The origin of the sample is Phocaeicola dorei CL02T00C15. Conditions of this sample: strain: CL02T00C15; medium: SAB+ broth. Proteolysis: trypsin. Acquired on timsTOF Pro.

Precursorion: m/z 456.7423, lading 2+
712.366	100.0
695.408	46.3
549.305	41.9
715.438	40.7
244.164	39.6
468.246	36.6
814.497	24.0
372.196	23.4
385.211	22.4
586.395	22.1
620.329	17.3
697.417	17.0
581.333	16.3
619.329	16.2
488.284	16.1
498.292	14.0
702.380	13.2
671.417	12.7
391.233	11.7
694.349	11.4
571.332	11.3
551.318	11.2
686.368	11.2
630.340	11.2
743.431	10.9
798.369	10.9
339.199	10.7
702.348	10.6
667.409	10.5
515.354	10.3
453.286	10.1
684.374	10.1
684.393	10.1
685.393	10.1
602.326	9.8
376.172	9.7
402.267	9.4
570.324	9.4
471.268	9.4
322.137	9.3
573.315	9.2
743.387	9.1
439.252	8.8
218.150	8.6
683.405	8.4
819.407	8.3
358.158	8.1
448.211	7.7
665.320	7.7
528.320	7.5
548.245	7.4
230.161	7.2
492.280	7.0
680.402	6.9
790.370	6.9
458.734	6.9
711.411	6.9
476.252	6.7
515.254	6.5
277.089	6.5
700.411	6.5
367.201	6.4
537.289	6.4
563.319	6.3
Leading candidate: SIYGTFPK
Assignment confidence: 99%
PTMs: none
Chemical formula: C44H65N9O12
Theoretical neutral mass: 911.4753 Da
Precursor mass error: -5.7 ppm
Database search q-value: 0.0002
Measured neutral mass: 911.470 Da
Annotation:
m/z 244.16: y2
m/z 322.14: YGT internal
m/z 391.23: y3
m/z 492.28: y4
m/z 549.31: y5
m/z 694.35: y6-H2O
m/z 712.37: y6
Apparently also in the isolation window: VVEALAIAK, 2+, precursor 457.29. Ions: y2 218.15, y5 515.35, y6 586.40, y7 715.44, y8 814.50